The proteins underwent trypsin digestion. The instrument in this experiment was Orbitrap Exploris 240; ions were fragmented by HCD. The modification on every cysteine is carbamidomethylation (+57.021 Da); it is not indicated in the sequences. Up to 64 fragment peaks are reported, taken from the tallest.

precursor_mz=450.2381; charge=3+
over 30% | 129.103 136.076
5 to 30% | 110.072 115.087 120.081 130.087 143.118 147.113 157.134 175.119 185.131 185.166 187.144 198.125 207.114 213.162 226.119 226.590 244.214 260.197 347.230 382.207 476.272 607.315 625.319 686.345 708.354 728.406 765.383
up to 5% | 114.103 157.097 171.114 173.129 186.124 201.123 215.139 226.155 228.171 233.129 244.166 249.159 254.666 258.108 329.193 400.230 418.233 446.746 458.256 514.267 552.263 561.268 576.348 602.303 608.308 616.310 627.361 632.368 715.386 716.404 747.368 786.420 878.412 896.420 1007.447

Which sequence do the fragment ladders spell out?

Converting the precursor at m/z 450.2381 (3+) to neutral mass gives 1347.692 Da.

From a start of water plus a proton (19.018), the y ions read from the C-terminal end:
y1 147.113: +128.095 = K
y2 260.197: +113.084 = L/I
y3 347.230: +87.033 = S
y4 476.272: +129.042 = E
y5 607.315: +131.043 = M
y6 708.354: +101.039 = T
y7 765.383: +57.029 = G
y8 896.420: +131.037 = M
Difference between MH+ and the last y ion: 452.28 = a gap of unknown composition

So far the sequence reads [gap 452.28]MGTMESLK, with masses in place of the unread parts. L is written for L/I.

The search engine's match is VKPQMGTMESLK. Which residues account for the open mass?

Gap 452.28 -> VKPQ (452.275)
Calculated mass 1347.689 Da; observed 1347.692 Da.

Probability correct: 99%
Matched peaks: 147.113 is y(1), 260.197 is y(2), 347.230 is y(3), 476.272 is y(4), 607.315 is y(5), 708.354 is y(6), 765.383 is y(7), 896.420 is y(8), 561.268 is y(10)²⁺, 625.319 is y(11)²⁺, 228.171 is b(2), 129.103 is y(1)-H2O, 130.087 is y(1)-NH3, 747.368 is y(7)-H2O, 878.412 is y(8)-H2O, 1007.447 is y(9)-NH3, 552.263 is y(10)-H2O²⁺, 616.310 is y(11)-H2O²⁺